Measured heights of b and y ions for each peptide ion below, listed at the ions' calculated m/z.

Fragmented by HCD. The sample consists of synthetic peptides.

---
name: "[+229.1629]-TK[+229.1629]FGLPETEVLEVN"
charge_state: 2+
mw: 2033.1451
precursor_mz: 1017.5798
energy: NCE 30
mzs: [133.061, 232.129, 474.256, 616.376, 666.900, 688.476, 731.421, 780.956, 835.544, 837.498, 892.566, 902.019, 951.553, 1005.650, 1029.510, 1231.745, 1332.793, 1461.835, 1560.904, 1673.988, 1803.030]
intensities: [0.03, 0.05, 0.01, 0.06, 0.05, 0.01, 0.47, 0.69, 0.02, 0.51, 0.02, 1.00, 0.21, 0.16, 0.02, 0.03, 0.02, 0.05, 0.05, 0.02, 0.02]
assignment: ["y1", "y2", "y4", "b7^2+", "b8^2+", "b2", "b9^2+", "b10^2+", "b3", "b11^2+", "b4", "b12^2+", "b13^2+", "b5", "y9", "b7", "b8", "b9", "b10", "b11", "b12"]

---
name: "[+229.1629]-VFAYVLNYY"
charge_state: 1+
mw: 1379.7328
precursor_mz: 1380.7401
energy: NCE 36
mzs: [329.239, 345.145, 476.307, 547.344, 710.407, 809.476, 922.560, 1036.603]
intensities: [0.42, 0.01, 0.57, 1.00, 0.95, 0.38, 0.10, 0.05]
assignment: ["b1", "y2", "b2", "b3", "b4", "b5", "b6", "b7"]

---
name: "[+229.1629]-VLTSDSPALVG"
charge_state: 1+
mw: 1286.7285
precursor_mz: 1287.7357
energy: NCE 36
mzs: [329.239, 442.323, 456.282, 543.370, 630.402, 745.429, 832.461, 929.514, 1000.551, 1113.635]
intensities: [1.00, 0.64, 0.04, 0.40, 0.13, 0.91, 0.25, 0.05, 0.18, 0.04]
assignment: ["b1", "b2", "y5", "b3", "b4", "b5", "b6", "b7", "b8", "b9"]

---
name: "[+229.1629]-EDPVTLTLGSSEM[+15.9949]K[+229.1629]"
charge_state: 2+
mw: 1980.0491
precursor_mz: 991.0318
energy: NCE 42
mzs: [359.213, 376.276, 474.240, 523.311, 571.292, 670.361, 771.409, 884.493, 985.540]
intensities: [0.31, 0.16, 1.00, 0.01, 0.08, 0.08, 0.06, 0.04, 0.03]
assignment: ["b1", "y1", "b2", "y2", "b3", "b4", "b5", "b6", "b7"]

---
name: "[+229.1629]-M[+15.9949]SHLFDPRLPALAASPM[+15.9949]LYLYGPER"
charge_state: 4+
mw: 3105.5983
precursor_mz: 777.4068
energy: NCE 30
mzs: [175.119, 301.152, 357.694, 367.695, 401.214, 431.228, 449.227, 458.236, 464.238, 488.742, 504.273, 541.967, 565.646, 579.287, 589.326, 601.297, 618.336, 621.299, 627.813, 671.329, 678.700, 699.699, 714.381, 734.383, 737.394, 755.906, 812.448, 847.966, 883.485, 897.446, 927.001, 976.476, 1010.531, 1017.546, 1049.045, 1066.072, 1105.587, 1157.566, 1187.119, 1254.619, 1341.651, 1412.688]
intensities: [0.10, 0.04, 0.08, 0.02, 0.11, 0.03, 0.03, 0.58, 0.01, 0.20, 0.03, 0.11, 0.30, 0.02, 0.18, 0.06, 0.13, 0.83, 0.87, 0.07, 0.05, 0.14, 0.03, 0.68, 0.05, 0.11, 0.22, 0.39, 0.44, 0.71, 0.92, 1.00, 0.45, 0.07, 0.18, 0.08, 0.09, 0.11, 0.03, 0.29, 0.03, 0.02]
assignment: ["y1", "b3^2+", "b4^2+", "y6^2+", "y3", "b5^2+", "y7^2+", "y4", "b2", "b6^2+", "b11^3+", "b12^3+", "b13^3+", "y9^2+", "b14^3+", "b3", "b15^3+", "y5", "y10^2+", "y11^2+", "y18^3+", "b17^3+", "b4", "y6", "b18^3+", "b11^2+", "b12^2+", "b13^2+", "b14^2+", "y7", "b15^2+", "b6", "y8", "y18^2+", "b17^2+", "y19^2+", "b18^2+", "y9", "b19^2+", "y10", "y11", "y12"]

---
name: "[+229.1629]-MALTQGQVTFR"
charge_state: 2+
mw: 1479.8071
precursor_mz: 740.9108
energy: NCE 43
mzs: [175.119, 322.187, 361.211, 423.235, 432.248, 522.303, 545.332, 646.380, 650.362, 707.383, 774.438, 831.460, 835.442, 936.490, 959.518, 1049.574, 1058.587, 1120.611]
intensities: [0.86, 0.23, 0.94, 0.14, 1.00, 0.09, 0.71, 0.36, 0.04, 0.13, 0.18, 0.22, 0.09, 0.14, 0.20, 0.09, 0.03, 0.18]
assignment: ["y1", "y2", "b1", "y3", "b2", "y4", "b3", "b4", "y5", "y6", "b5", "b6", "y7", "y8", "b7", "y9", "b8", "y10"]